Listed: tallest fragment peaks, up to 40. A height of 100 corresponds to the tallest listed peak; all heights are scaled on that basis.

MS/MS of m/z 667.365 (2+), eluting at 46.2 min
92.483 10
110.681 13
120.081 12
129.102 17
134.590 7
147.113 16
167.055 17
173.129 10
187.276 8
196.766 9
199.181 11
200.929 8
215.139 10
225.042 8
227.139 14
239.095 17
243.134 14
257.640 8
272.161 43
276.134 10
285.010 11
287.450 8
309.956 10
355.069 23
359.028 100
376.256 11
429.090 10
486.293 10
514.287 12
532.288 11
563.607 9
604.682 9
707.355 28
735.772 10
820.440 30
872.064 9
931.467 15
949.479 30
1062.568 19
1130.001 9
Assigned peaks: 147.11: y1 +K | 376.26: y3 +KT | 707.36: y6 +SED | 820.44: y7 +I | 949.48: y8 +E | 1062.57: y9 +L | 272.16: b3 +TGL | 514.29: b5 +LE | 129.10: y1-H2O | 931.47: y8-H2O | 486.29: a5
Best candidate: TGLLEISEDKTK
Posterior probability: 99%
Not ruled out: none
Modified residues: none | Chemical formula: C57H100N14O22 | Calculated mass: 1332.7137 Da | Matched intensity: 36% | Bonds covered: 6 of 11 | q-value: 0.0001 | Protein match: Small RNA binding exonuclease protection factor La (ssb, A0A8C4IQ95) | Position in protein: 75-86 | Precursor neutral mass: 1332.715 Da | Stretches of unproven order: T1-L3, S7-D9, K10-T11

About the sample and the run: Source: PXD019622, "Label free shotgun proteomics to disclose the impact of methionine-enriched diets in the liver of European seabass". Sample origin: Dicentrarchus labrax. European seabass juveniles were fed plant-based diets with four dietary methionine levels (0.77%, 1%, 1.36% and 1.66% w/w; 1% is the reference diet) for 85 days in triplicate tanks. Liver proteomes of three fish per tank (nine per diet) were compared by label-free shotgun proteomics to assess the hepatic response to methionine supplementation. Experimental condition: material: liver; time: 85 days of feeding. Digested with trypsin. MS used: Q Exactive.